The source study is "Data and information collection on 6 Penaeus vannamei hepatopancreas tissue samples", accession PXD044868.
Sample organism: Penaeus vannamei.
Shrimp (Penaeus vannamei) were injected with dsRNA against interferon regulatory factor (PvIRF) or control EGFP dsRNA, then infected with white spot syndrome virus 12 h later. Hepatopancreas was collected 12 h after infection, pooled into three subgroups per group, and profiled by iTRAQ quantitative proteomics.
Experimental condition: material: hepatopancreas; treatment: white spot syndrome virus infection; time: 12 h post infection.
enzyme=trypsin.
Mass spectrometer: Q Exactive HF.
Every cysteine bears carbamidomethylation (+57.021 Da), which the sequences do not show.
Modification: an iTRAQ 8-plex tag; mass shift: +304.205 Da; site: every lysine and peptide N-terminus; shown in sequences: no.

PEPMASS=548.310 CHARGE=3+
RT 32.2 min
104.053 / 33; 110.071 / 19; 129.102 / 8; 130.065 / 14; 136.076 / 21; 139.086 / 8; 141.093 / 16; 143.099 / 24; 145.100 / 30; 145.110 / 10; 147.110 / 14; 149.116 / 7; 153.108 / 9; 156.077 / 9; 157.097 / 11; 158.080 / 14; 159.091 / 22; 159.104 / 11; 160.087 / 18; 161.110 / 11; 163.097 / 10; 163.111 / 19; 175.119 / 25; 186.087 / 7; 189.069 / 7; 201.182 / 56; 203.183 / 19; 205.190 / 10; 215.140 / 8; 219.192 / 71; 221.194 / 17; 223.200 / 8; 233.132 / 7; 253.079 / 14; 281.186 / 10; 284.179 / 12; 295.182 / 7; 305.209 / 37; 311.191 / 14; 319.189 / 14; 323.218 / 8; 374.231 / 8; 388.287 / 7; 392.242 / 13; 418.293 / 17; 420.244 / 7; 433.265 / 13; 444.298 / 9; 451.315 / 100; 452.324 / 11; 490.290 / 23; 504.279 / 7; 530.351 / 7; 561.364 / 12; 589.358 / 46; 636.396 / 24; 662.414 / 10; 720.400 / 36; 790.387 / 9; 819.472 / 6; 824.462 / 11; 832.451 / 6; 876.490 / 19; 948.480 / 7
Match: QGVMVGMGQK
Confidence: near certain, 99%
Other possibilities: none close
PTMs: only the fixed ones
Calculated monoisotopic mass: 1641.9156 Da
Bonds covered: 8 of 9
Measured neutral mass: 1641.908 Da
Residues the ladder does not order: G8-Q9
Assignments: 451.315 -> y1 | 636.396 -> y3 | 824.462 -> y5 | 433.265 -> b1 | 490.290 -> b2 | 589.358 -> b3 | 720.400 -> b4 | 819.472 -> b5 | 876.490 -> b6 | 561.364 -> a3 | 104.053 -> Imm-M | 305.209 -> tag ion